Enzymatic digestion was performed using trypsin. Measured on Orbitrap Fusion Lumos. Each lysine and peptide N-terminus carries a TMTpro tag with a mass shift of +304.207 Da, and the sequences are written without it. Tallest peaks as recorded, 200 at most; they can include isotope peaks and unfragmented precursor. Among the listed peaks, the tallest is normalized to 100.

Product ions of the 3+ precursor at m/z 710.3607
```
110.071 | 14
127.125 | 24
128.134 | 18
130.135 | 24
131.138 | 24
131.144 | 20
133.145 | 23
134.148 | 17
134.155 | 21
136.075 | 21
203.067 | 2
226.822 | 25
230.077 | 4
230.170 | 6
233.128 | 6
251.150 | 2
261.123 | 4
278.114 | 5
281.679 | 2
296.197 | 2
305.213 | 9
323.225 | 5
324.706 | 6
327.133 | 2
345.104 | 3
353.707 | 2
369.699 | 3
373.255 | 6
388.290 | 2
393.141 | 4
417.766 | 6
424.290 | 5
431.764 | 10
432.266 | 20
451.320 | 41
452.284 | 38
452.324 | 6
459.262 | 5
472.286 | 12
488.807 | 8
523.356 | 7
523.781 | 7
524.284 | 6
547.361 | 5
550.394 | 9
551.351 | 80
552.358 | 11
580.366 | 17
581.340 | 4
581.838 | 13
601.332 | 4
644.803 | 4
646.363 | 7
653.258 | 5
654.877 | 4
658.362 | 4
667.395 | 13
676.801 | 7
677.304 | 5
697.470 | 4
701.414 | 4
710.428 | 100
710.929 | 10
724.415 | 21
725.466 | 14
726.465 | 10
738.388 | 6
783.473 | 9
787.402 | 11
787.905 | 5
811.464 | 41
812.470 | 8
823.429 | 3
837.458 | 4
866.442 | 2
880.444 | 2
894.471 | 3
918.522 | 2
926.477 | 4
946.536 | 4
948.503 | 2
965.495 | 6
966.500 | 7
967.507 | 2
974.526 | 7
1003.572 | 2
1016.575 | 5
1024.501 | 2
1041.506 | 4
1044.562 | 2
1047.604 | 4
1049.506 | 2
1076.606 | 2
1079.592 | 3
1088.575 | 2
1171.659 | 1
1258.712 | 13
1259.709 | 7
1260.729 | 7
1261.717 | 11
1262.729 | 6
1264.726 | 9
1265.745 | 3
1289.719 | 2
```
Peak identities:
b2	551.351
b4	811.464
y1	451.320
b1	452.284
tag reporter	127.125
tag reporter	131.138
tag reporter	130.135
tag reporter	133.145
immonium Y	136.075
tag reporter	134.155
y4	724.415
tag reporter	131.144
tag reporter	128.134
tag reporter	134.148
y2	580.366
y3	667.395
b2 isotope	552.358
intact tag	305.213
a4	783.473
b4 isotope	812.470
b5	974.526
a2	523.356
y1 isotope	452.324
int(PY-CO)	233.128
a1	424.290
int(YN)	278.114
int(PYYND)	653.258
int(ND)	230.077
a5	946.536
y7	1041.506
int(PY)	261.123
y6	926.477
int(YND)	393.141
int(NDD)	345.104
y4-H2O++	353.707
int(YY)	327.133
int(DS)	203.067
y2-H2O++	281.679
b6	1088.575
Match: FVPYYNDDSGSEK (99%)
Theoretical neutral mass: 2128.0610 Da
Explained intensity: 53%
Cleavages seen: 10 of 12
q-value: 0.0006
Protein's organism: Bdellovibrio bacteriovorus
Peptide ends: one end was not made by the enzyme
Order taken from the database: P3-Y4, D8-S9